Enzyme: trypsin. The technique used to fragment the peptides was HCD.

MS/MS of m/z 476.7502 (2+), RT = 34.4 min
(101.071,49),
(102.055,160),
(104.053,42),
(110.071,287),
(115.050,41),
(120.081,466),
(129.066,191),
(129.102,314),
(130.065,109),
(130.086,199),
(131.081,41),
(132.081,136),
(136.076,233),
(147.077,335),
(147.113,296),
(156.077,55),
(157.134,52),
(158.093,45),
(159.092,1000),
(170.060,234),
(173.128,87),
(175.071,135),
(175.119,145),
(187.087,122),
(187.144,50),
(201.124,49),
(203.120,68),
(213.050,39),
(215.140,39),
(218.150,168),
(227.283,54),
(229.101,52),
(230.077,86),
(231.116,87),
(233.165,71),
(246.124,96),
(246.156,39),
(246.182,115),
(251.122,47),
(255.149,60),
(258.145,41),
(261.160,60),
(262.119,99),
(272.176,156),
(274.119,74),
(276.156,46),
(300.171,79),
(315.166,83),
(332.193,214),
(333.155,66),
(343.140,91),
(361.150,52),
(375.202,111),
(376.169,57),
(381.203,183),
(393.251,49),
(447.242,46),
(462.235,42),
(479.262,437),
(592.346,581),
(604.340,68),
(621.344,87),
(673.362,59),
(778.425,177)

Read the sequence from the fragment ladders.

The precursor, m/z 476.7502 with charge state 2+, has neutral mass 951.486 Da.

y series | from C-terminus | start H2O + H+ (19.018):
y1 147.113: +128.095 = K
y2 218.150: +71.037 = A
y3 332.193: +114.043 = N
y4 479.262: +147.069 = F
y5 592.346: +113.084 = L/I
y6 778.425: +186.079 = W
From: last y ion; to: whole peptide (MH+); difference: 174.07 = maybe S + S

In the b series, reading runs from the N-terminus and begins at a proton (1.007):
b2 175.071: +174.064 = a gap that could be A + C, or S + S
b3 361.150: +186.079 = W

The steps fix {174.064}WLFNAK, where a mass stands for residues that they leave open. Each L may be isoleucine.

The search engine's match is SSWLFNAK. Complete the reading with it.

- SS: calculated 174.064, observed 174.064
Total: 951.481 Da calculated, 951.486 Da from the precursor.

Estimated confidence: high
Fragment ions:
159.092: immonium W
592.346: y5
120.081: immonium F
479.262: y4
147.077: a2
129.102: y1-H2O
147.113: y1
332.193: y3
130.086: y1-NH3
381.203: y6-NH3^2
778.425: y6
218.150: y2
272.176: internal WL-CO
175.071: b2
375.202: internal LFN
262.119: internal FN
246.124: internal SW-CO
343.140: b3-H2O
315.166: y3-NH3
300.171: internal WL
274.119: internal SW
233.165: internal LF-CO
333.155: a3
261.160: internal LF
361.150: b3
201.124: y2-NH3
447.242: internal WLF
462.235: y4-NH3